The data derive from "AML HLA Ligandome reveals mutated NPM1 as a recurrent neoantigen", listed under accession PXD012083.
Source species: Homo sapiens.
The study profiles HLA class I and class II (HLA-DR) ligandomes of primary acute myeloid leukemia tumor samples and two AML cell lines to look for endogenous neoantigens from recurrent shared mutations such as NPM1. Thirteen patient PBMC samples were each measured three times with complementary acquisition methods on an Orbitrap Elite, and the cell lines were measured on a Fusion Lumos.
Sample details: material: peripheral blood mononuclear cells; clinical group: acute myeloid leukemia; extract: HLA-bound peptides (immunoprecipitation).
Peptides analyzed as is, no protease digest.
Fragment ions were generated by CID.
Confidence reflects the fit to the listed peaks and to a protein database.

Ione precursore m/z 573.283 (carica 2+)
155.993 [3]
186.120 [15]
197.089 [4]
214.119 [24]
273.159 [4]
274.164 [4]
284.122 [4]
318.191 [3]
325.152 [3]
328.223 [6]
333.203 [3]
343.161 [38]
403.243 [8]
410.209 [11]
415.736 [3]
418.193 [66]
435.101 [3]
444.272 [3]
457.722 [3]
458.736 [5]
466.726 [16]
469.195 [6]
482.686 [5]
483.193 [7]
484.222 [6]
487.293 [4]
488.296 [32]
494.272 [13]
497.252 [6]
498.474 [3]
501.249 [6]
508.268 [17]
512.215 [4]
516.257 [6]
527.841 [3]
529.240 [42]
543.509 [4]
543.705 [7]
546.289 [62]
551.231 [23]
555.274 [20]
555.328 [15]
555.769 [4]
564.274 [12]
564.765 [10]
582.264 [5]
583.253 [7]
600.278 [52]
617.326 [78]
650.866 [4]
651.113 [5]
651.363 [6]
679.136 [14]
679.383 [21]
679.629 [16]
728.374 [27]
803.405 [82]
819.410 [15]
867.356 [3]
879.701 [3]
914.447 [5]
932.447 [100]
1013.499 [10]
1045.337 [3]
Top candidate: NVEWAKPSTN (99%)
Modified residues: none | Chemical formula: C50H76N14O17 | Theoretical neutral mass: 1144.5513 Da | Intensity explained: 65% | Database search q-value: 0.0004 | Protein's organism: Homo sapiens | Stretches of unproven order: P7-T9
Ions assigned:
932.447 y8
803.405 y7
617.326 y6
418.193 y4
546.289 y5
600.278 b5
529.240 b4
343.161 b3
728.374 b6
214.119 b2
466.726 y8^2+
564.274 precursor-H2O^2+
564.765 precursor-NH3^2+
1013.499 b9
583.253 b5-NH3
516.257 y9^2+
501.249 a4
582.264 b5-H2O
512.215 b4-NH3
325.152 b3-H2O
457.722 y8-H2O^2+